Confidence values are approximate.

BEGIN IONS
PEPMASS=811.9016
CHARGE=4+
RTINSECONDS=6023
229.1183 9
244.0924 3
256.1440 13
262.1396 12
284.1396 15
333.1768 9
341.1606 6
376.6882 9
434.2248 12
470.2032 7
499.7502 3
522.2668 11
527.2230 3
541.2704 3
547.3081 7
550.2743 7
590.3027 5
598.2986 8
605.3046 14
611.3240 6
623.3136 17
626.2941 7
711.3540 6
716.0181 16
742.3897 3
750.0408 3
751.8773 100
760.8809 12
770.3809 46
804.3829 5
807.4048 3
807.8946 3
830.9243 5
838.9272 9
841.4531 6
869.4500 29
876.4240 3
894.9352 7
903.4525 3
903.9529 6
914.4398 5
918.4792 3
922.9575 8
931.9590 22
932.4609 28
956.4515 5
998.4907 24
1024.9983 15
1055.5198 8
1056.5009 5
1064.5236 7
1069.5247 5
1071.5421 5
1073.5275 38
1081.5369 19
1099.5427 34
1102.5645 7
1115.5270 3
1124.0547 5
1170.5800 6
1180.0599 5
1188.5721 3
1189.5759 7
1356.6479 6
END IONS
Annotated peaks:
m/z 229.1183: internal-LD
m/z 244.0924: internal-GEG
m/z 256.1440: internal-PW-CO
m/z 262.1396: y2
m/z 284.1396: internal-PW
m/z 333.1768: y3
m/z 341.1606: internal-PWG
m/z 376.6882: b7-H2O++
m/z 434.2248: y4
m/z 470.2032: internal-PWGE
m/z 499.7502: b9++
m/z 522.2668: b5
m/z 527.2230: internal-PWGEG
m/z 541.2704: b10-H2O++
m/z 547.3081: y5
m/z 550.2743: b10++
m/z 605.3046: b6-H2O
m/z 611.3240: y10++
m/z 623.3136: b6
m/z 626.2941: internal-PWGEGV
m/z 716.0181: y19+++
m/z 742.3897: a7
m/z 751.8773: y13-H2O++
m/z 760.8809: y13++
m/z 770.3809: b7
m/z 804.3829: b15-H2O++
m/z 807.4048: precursor-H2O++++
m/z 838.9272: y15++
m/z 841.4531: a8
m/z 869.4500: b8
m/z 894.9352: y16-NH3++
m/z 903.4525: y16++
m/z 903.9529: y16++ iso1
m/z 918.4792: y8
m/z 922.9575: y17-H2O++
m/z 931.9590: y17++
m/z 932.4609: y17++ iso1
m/z 998.4907: b9
m/z 1024.9983: y18++
m/z 1064.5236: y19-H2O++
m/z 1071.5421: a10
m/z 1073.5275: y19++
m/z 1081.5369: b10-H2O
m/z 1099.5427: b10
m/z 1115.5270: y20-NH3++
m/z 1124.0547: y20++
m/z 1180.0599: y21-NH3++
m/z 1188.5721: y21++
Suggested sequence: HGLDVTFVETPWGEGVP[Oxidation]ADRFEEILTADK, 70%

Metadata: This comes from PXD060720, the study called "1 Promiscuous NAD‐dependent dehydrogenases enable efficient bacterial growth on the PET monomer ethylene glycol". Origin (species): Paracoccus denitrificans SD1. Conditions of this sample: material: cells. The protein sample was treated with trypsin for digestion. Acquisition: HCD on Orbitrap Exploris 480.